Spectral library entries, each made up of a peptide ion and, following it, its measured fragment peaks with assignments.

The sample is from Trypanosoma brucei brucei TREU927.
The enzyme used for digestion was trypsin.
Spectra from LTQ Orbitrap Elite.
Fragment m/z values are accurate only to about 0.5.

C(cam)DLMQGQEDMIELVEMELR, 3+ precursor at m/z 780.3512
288.15 [36.6] y2; 389.24 [13.4] b3;
390.31 [15.5]; 417.16 [29.5] y3;
417.97 [16.1]; 489.24 [14.6];
505.22 [32.6]; 520.28 [12.1] b4;
531.72 [12.7]; 539.78 [27.6];
548.28 [74.9] y4; 549.32 [16.1] y4 13C;
604.70 [18.3] b10++; 648.39 [31.7] b5;
661.27 [22.7] b11++; 662.14 [36.0];
666.91 [25.1]; 677.33 [100.0] y5;
678.40 [45.3] y5 13C; 694.55 [55.6];
700.29 [14.0]; 725.76 [35.1] b12++;
726.45 [63.3]; 731.43 [15.8];
738.10 [12.1]; 745.63 [20.8];
763.56 [38.5]; 765.63 [13.7];
770.31 [16.8]; 771.75 [29.5];
783.04 [15.8]; 791.32 [12.7];
803.40 [14.6]; 821.23 [12.4];
823.54 [12.7]; 832.26 [58.1] b14++;
833.16 [59.6] b7; 838.39 [14.0];
889.50 [14.3] y7; 890.66 [23.3];
896.80 [21.4] b15++; 897.65 [50.0];
918.65 [13.0]; 927.46 [12.7];
935.82 [18.0]; 936.88 [13.0];
950.88 [12.4]; 962.28 [16.1] b8;
963.21 [18.3]; 976.13 [21.7] y16++;
982.91 [14.9]; 1005.19 [12.7];
1012.92 [16.5]; 1018.58 [33.9] y8;
1019.66 [25.5] y8 13C; 1027.25 [32.6];
1083.45 [33.2] b18++; 1084.30 [15.2];
1140.57 [13.0]; 1208.47 [14.9] b10;
1209.47 [18.3]; 1321.63 [18.6] b11;
1322.74 [14.9] b11 13C; 1451.57 [14.6]
Match probability: 0.99

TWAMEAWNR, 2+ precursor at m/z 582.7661
170.16 [2.4]; 187.14 [5.2];
213.16 [2.2]; 242.15 [9.1];
243.16 [3.8]; 249.03 [2.3];
260.15 [24.0] a2; 270.16 [3.7] b2-H2O;
288.12 [55.1] b2; 289.21 [16.1] y2;
359.23 [25.1] b3; 360.13 [3.6] b3 13C;
379.90 [3.1]; 400.32 [2.7];
418.25 [4.9]; 436.37 [6.1];
469.52 [4.1]; 475.25 [23.8] y3;
476.41 [2.4] y3 13C; 489.36 [5.8];
490.35 [13.6] b4; 532.29 [5.4] y8++;
538.47 [2.2]; 544.74 [2.5];
546.34 [26.3] y4; 547.30 [7.7] y4 13C;
548.40 [2.4]; 550.17 [7.7];
550.90 [2.9]; 552.00 [7.5];
560.14 [3.9]; 564.45 [4.4];
565.53 [10.1]; 568.11 [3.0];
573.92 [19.5] precursor-H2O++; 601.18 [7.0];
615.07 [3.1]; 619.29 [7.2] b5;
629.05 [6.3]; 644.23 [2.8];
664.57 [4.6]; 665.49 [2.6];
672.30 [5.2] b6-H2O; 675.37 [27.9] y5;
676.44 [8.7] y5 13C; 684.72 [2.7];
690.40 [8.8] b6; 691.43 [2.8] b6 13C;
699.89 [2.5]; 707.11 [2.6];
709.99 [2.2]; 758.42 [11.2];
759.50 [3.2]; 760.30 [3.8];
800.00 [2.3]; 806.44 [41.3] y6;
807.45 [10.0] y6 13C; 809.59 [4.2];
874.48 [8.3]; 875.60 [2.3];
876.50 [6.6] b7; 877.47 [100.0] y7;
878.47 [37.9] y7 13C; 987.66 [2.8]
Match probability: 0.99

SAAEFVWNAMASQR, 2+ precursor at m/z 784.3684
303.21 [9.2] y2; 359.21 [6.6] b4;
390.17 [51.5] y3; 391.32 [9.9] y3 13C;
443.24 [7.7] y4-H2O; 461.34 [50.8] y4;
462.34 [8.2] y4 13C; 488.23 [17.6] b5-H2O;
560.52 [8.5]; 587.39 [29.8] b6-H2O;
588.38 [9.9] b6-H2O 13C; 592.38 [26.0] y5;
593.45 [8.1] y5 13C; 605.34 [36.2] b6;
606.46 [8.3] b6 13C; 631.26 [6.3];
663.40 [34.8] y6; 664.49 [7.6] y6 13C;
705.46 [8.3] y12++; 719.97 [6.2];
725.57 [7.1]; 749.35 [10.1];
752.67 [6.5]; 753.61 [7.6];
755.59 [9.1]; 760.51 [8.8] y7-NH3;
762.80 [19.6]; 763.69 [8.7];
766.86 [30.7]; 767.64 [23.2];
768.46 [7.9]; 769.75 [6.7];
772.33 [6.6]; 773.73 [11.3];
775.66 [17.9] precursor-H2O++; 777.45 [33.3] y7;
778.39 [9.7] y7 13C; 797.65 [10.4];
879.87 [9.4]; 887.92 [6.8];
888.64 [7.1]; 896.49 [14.8];
900.12 [6.9]; 905.49 [10.1] b8;
945.52 [6.7] y8-H2O; 946.51 [7.8] y8-NH3;
958.68 [6.8]; 959.59 [10.8] b9-NH3;
963.55 [100.0] y8; 964.53 [55.9] y8 13C;
965.47 [15.8]; 976.49 [21.7] b9;
1062.66 [26.9] y9; 1063.68 [14.3] y9 13C;
1090.58 [9.3] b10-NH3; 1107.66 [25.7] b10;
1108.67 [15.0] b10 13C; 1178.60 [24.7] b11;
1179.61 [14.6] b11 13C; 1209.74 [7.5] y10;
1210.75 [11.4]; 1265.80 [10.4];
1266.72 [8.1]; 1393.51 [8.4]
Match probability: 0.99

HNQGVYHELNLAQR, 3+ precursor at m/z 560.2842
235.15 [11.2]; 252.17 [23.7] b2;
365.26 [17.5]; 374.25 [15.4] y3;
404.81 [11.0]; 418.80 [29.7] b7++;
469.40 [16.2]; 475.09 [51.5];
475.86 [17.9]; 481.95 [11.3];
483.40 [100.0] b8++; 484.28 [13.2];
487.36 [22.2] y4; 491.00 [37.0] y8++;
503.65 [12.2]; 506.94 [10.6];
508.45 [16.5]; 509.09 [11.5];
525.61 [15.1]; 532.08 [63.4];
534.24 [15.9]; 535.49 [12.8];
536.34 [20.8] b5; 538.50 [15.6];
539.58 [27.4]; 540.33 [19.8];
541.67 [11.5]; 542.59 [39.3];
543.20 [31.3]; 545.44 [23.3];
546.98 [33.3]; 548.70 [48.0];
549.64 [10.4]; 551.07 [42.0];
551.83 [71.0]; 572.37 [16.2] y9++;
585.30 [12.0]; 588.39 [18.9];
597.00 [28.9] b10++; 601.34 [39.9] y5;
602.35 [14.0] y5 13C; 606.60 [13.7];
639.38 [14.2]; 645.93 [67.3];
650.44 [23.2] y11++; 653.54 [25.0] b11++;
682.36 [11.1]; 689.43 [13.7];
699.27 [47.6] b6; 700.43 [14.6] b6 13C;
705.75 [54.5]; 706.37 [25.1];
714.41 [85.6] y6; 715.47 [23.0] y6 13C;
721.50 [10.9]; 754.68 [17.5];
755.32 [26.3]; 762.77 [28.7];
763.72 [11.5]; 771.62 [99.5] y13++;
772.44 [22.7]; 843.53 [43.1] y7;
844.57 [13.2] y7 13C; 868.49 [12.9]
Match probability: 0.99

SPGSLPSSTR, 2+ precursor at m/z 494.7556
157.14 [3.8]; 175.10 [3.7] y1;
185.12 [8.0] b2; 224.06 [5.7] b3-H2O;
240.03 [3.5]; 242.16 [4.2] b3;
274.19 [7.3]; 276.20 [3.2] y2;
277.14 [2.6]; 284.05 [2.9];
293.14 [2.3]; 311.18 [6.4] b4-H2O;
322.26 [19.1]; 329.15 [8.8] b4;
379.32 [2.1]; 389.06 [3.9];
393.50 [2.1]; 397.28 [3.4];
406.33 [5.4]; 407.25 [2.7];
412.02 [3.0]; 414.33 [6.0];
415.34 [3.2]; 421.35 [2.4];
422.48 [2.9]; 423.20 [4.0];
424.19 [31.7] b5-H2O; 425.30 [3.8] b5-H2O 13C;
431.84 [3.7]; 442.20 [33.9] b5;
443.26 [5.1] b5 13C; 450.25 [4.1] y4;
451.36 [32.5] y9++; 455.53 [3.6];
461.93 [2.5]; 464.10 [4.1];
466.31 [3.7]; 467.45 [3.3];
468.45 [2.8]; 471.80 [3.3];
473.58 [2.3]; 474.70 [2.3];
476.46 [25.2]; 477.25 [14.4];
478.26 [2.7]; 479.55 [11.1];
480.66 [2.5]; 482.27 [4.6];
483.24 [4.3]; 485.10 [23.9];
485.86 [51.4] precursor-H2O++; 486.85 [5.5];
547.29 [100.0] y5; 548.35 [25.7] y5 13C;
552.80 [2.4]; 567.14 [3.2];
647.44 [4.6]; 660.42 [19.0] y6;
661.39 [4.9] y6 13C; 669.47 [2.5];
695.37 [3.3] b8-H2O; 747.46 [6.2] y7;
804.50 [15.9] y8; 805.52 [3.8] y8 13C
Match probability: 0.99